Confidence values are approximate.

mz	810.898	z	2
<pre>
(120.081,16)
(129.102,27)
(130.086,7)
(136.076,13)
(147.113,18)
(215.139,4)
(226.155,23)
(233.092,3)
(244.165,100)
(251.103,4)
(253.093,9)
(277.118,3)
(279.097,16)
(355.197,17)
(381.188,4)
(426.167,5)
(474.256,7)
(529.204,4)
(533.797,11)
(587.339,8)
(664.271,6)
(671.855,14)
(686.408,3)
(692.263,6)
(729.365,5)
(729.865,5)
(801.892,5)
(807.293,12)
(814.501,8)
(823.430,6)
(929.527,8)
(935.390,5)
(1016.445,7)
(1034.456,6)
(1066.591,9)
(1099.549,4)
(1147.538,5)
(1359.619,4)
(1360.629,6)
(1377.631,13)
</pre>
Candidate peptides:
* YDFEHDKVLTEPK [0.99]
Formula: C74H109N17O24 | Calculated monoisotopic mass: 1619.7831 Da | Bonds covered: 11 of 12 | Protein match: Extracellular protein (VSAL_II0252, B6EQM9) | Location: 408-420 | Species: Aliivibrio salmonicida | Stretches of unproven order: T10-E11
Labelled peaks: 147.113: y1 | 244.165: y2 | 474.256: y4 | 587.339: y5 | 686.408: y6 | 814.501: y7 | 929.527: y8 | 1066.591: y9 | 533.797: y9++ | 671.855: y11++ | 729.365: y12++ | 279.097: b2 | 426.167: b3 | 692.263: b5 | 807.293: b6 | 935.390: b7 | 1034.456: b8 | 1147.538: b9 | 1377.631: b11 | 129.102: y1-H2O | 130.086: y1-NH3 | 226.155: y2-H2O | 355.197: y3-H2O | 1016.445: b8-H2O | 1359.619: b11-H2O | 251.103: a2 | 664.271: a5 | 801.892: precursor-H2O++ | 215.139: int. LT | 253.093: int. HD | 277.118: int. FE | 381.188: int. HDK | 529.204: int. DFEH | 120.081: imm F | 136.076: imm Y | 729.865: y12++ isotope | 1360.629: b11-H2O isotope

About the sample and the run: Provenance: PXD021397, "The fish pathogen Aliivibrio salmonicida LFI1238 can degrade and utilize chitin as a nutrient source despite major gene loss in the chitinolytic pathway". Sample: Aliivibrio salmonicida LFI1238. Conditions of this sample: strain: LFI1238; medium: minimal medium with 1% beta-chitin as sole carbon source; time: mid-exponential phase. The proteins had been digested by trypsin. Run on Q Exactive, fragmented with HCD.